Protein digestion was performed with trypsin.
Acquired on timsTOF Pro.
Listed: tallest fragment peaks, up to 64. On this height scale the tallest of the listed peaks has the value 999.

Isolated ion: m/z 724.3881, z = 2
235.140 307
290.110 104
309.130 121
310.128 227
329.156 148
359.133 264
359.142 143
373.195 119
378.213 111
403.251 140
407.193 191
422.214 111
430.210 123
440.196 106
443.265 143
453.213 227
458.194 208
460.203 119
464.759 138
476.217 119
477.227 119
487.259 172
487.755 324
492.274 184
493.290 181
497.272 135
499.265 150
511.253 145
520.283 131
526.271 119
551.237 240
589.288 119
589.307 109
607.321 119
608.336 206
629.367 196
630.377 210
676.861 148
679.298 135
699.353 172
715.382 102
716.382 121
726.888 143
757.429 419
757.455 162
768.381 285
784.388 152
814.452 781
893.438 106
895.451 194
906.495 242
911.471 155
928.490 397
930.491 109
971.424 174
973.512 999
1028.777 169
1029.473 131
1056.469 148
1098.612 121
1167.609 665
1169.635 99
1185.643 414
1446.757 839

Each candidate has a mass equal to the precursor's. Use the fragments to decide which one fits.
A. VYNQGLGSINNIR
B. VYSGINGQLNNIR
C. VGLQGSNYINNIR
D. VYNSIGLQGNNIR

Candidate B. Counting the matched b and y ions gives 2 for A, 9 for B, 2 for C and 2 for D.

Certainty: secure, 99%
Labelled peaks: a(2) at 235.14, b(4) at 407.19, y(8) 2+ at 464.76, y(4)-NH3 at 499.27, b(5) at 520.28, y(5) at 629.37, prec-H2O 2+ at 715.38, y(6) at 757.43, y(7) at 814.45, y(8)-NH3 at 911.47, y(8) at 928.49, y(10) at 1098.61, y(11)-H2O at 1167.61, y(11) at 1185.64